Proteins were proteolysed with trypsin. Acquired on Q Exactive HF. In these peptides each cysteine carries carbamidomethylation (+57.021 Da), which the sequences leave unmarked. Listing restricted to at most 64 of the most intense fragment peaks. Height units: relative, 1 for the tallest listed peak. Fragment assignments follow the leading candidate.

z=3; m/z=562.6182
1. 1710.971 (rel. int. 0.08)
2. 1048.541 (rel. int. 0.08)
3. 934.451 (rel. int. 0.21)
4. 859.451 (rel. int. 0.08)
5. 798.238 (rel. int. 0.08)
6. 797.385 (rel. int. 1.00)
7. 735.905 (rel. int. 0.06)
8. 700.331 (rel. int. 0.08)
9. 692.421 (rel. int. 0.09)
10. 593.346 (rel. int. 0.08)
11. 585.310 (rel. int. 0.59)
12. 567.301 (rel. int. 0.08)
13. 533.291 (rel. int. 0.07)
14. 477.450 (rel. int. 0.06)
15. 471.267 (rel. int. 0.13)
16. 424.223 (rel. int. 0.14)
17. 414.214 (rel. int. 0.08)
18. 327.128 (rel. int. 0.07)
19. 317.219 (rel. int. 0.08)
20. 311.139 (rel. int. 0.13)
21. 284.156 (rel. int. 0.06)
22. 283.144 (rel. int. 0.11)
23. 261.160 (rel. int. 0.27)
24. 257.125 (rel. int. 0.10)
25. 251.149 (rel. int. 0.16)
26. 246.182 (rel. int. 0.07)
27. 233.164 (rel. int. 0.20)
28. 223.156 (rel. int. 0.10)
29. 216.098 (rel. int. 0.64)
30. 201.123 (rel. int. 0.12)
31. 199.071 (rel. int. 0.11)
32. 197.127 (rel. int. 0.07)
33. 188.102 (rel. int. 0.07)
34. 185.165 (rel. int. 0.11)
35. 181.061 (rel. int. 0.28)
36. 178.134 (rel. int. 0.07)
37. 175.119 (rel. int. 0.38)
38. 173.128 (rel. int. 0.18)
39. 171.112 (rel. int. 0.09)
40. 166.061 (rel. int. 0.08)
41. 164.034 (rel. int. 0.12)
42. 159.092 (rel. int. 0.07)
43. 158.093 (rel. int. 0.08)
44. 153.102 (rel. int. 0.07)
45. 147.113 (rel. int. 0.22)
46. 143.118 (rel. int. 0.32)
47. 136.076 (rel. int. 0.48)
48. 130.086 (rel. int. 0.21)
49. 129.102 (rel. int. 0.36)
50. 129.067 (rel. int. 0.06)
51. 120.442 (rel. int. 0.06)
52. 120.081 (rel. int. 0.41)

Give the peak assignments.
y1+ +R 175.12; y4+ +PQA 471.27; y5+ +N 585.31; y6+ +D 700.33; y7+ +P 797.39; y8+ +H 934.45; b2+ +SQ 216.10; y1-NH3+ 158.09; b2-NH3+ 199.07; a2+ 188.10; int IH-CO 223.16; int LF-CO 233.16; int IH 251.15; int LF 261.16; int FY-CO 283.14; int FY 311.14; int PDN 327.13; int YIH 414.21; int LFY 424.22; F immonium 120.08; Y immonium 136.08

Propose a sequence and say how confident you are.
SQLFYIHPDNPQAR
Probability: 99%